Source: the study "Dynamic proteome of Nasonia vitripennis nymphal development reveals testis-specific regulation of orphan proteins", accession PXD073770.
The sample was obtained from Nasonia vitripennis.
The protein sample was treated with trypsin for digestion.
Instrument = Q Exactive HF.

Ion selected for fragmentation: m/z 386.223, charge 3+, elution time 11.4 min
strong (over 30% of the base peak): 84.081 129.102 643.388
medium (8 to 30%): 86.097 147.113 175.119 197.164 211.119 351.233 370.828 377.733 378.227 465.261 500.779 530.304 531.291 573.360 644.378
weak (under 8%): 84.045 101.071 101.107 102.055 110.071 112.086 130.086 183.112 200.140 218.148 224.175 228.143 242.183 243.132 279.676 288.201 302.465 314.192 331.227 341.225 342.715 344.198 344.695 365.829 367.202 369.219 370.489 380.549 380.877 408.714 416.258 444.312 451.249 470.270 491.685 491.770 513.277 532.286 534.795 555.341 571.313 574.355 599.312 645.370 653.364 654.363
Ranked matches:
1) ARIEEQVRR - 99%
PTMs: none; Molecular formula: C47H85N19O15; Calculated monoisotopic mass: 1155.6473 Da; Explained intensity: 20%; Bonds covered: 5 of 8; Protein match: Uncharacterized protein (A0A7M6UDT2); Location: 350-358; Taxon: Nasonia vitripennis
Ions assigned:
84.045  imm(E-18)
86.097  imm(L/I)
101.071  imm(Q)
102.055  imm(E)
112.086  imm(R-17)
175.119  y1
211.119  b2-17
228.143  b2
279.676  y4^2
314.192  y2-17
341.225  b3
344.198  y5^2
380.549  precursor-17^3
408.714  y6^2
465.261  y7^2
470.270  b4
491.770  b8^2
534.795  y8-17^2
571.313  a5
599.312  b5